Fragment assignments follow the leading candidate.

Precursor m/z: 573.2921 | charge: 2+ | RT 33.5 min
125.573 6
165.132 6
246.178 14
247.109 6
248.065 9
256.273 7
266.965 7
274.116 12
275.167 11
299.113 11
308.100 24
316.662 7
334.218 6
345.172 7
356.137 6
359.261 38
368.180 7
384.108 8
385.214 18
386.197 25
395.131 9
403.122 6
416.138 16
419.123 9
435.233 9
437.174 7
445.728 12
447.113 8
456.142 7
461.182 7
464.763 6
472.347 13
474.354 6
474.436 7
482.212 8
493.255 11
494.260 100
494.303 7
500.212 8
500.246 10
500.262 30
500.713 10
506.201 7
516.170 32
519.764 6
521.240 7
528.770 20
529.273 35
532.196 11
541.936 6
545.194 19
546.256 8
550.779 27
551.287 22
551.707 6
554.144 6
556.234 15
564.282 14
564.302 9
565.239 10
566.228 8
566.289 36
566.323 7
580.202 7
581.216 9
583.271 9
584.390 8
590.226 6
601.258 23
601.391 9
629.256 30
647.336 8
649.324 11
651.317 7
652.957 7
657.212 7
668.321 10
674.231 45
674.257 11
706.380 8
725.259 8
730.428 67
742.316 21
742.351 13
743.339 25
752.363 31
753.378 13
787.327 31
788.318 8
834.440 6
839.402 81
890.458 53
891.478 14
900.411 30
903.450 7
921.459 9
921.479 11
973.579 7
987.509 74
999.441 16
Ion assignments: 246.178 y2 +VK, 359.261 y3 +L, 472.347 y4 +I, 601.391 y5 +E, 730.428 y6 +E, 890.458 y7 +C[Carbamidomethyl], 445.728 y7^2, 987.509 y8 +P, 494.260 y8^2, 545.194 b4, 674.257 b5 +E, 787.327 b6 +I, 900.411 b7 +L, 564.282 p-H2O^2, 516.170 int PC[Carbamidomethyl]EE, 629.256 int PC[Carbamidomethyl]EEI
Possible sequences:
- [Carbamidomethyl]-TPC[Carbamidomethyl]EEILVK - 0.90
PTMs: carbamidomethylation on the N-terminus and carbamidomethylation on C3; Elemental formula: C49H84N12O17S; Monoisotopic mass: 1144.5798 Da; Precursor error: -8.9 ppm; Share of listed intensity explained: 34%; Bond coverage: 7 of 8; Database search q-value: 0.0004; Organism: Homo sapiens; Residues the ladder does not order: V8-K9

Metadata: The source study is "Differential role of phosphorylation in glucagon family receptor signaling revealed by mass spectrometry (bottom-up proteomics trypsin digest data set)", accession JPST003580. The sample material stems from Homo sapiens. The proteins were cleaved with trypsin.